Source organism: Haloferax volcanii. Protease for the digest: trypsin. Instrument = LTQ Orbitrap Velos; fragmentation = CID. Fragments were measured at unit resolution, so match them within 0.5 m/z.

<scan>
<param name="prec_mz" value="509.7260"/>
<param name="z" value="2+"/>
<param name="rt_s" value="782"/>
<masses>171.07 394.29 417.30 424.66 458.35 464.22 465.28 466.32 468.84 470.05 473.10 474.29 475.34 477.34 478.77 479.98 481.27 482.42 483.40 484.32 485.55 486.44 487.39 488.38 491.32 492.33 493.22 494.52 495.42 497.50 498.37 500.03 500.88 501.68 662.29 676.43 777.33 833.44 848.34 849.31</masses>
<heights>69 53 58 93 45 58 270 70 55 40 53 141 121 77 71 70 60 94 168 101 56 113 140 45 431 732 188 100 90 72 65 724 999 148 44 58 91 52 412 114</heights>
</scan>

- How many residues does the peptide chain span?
  10 residues.

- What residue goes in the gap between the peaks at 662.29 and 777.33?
  The spacing of 115.04 matches aspartate (D), whose residue mass is 115.03.

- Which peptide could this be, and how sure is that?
  - AVADARDDDA (very high)

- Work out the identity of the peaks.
  171.07 b2
424.66 y8^2
465.28 b9^2 or y9-H2O^2
474.29 y9^2
500.88 parent-H2O^2
662.29 y6
777.33 y7
848.34 y8
849.31 y8 M+1